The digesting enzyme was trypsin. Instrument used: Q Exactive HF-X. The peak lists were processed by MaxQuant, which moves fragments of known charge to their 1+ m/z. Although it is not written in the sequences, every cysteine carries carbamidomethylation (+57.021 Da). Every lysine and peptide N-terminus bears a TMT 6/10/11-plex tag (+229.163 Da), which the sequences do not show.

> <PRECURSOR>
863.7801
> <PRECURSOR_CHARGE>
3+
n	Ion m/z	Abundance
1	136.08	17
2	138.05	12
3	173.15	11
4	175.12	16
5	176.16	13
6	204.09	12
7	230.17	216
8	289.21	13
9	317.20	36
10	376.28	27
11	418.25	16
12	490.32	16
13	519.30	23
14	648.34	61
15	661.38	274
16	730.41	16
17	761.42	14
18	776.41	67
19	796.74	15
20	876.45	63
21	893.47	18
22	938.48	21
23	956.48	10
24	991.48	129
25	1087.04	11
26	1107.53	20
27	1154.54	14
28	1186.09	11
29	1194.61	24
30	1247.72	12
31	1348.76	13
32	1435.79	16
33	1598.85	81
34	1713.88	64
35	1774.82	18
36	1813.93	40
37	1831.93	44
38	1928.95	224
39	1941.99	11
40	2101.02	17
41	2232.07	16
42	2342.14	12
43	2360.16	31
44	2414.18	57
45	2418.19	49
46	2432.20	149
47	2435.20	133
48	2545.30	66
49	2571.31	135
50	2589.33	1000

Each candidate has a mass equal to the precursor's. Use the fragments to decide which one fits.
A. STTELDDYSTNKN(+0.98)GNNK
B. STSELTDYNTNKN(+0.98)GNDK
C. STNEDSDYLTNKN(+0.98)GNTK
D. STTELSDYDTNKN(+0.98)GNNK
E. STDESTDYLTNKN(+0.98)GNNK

Best fit: A

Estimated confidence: 99%
What each peak is: 136.08 is imm. Y; 230.17 is whole tag; 289.21 is a1; 317.20 is b1; 376.28 is y1; 418.25 is b2; 490.32 is y2; 519.30 is b3; 648.34 is b4; 661.38 is y4; 761.42 is b5; 776.41 is y5; 876.45 is b6; 991.48 is b7; 1107.53 is b16++; 1154.54 is b8; 1247.72 is y7; 1348.76 is y8; 1435.79 is y9; 1598.85 is y10; 1713.88 is y11; 1813.93 is b12; 1928.95 is b13; 1941.99 is y13; 2589.33 is p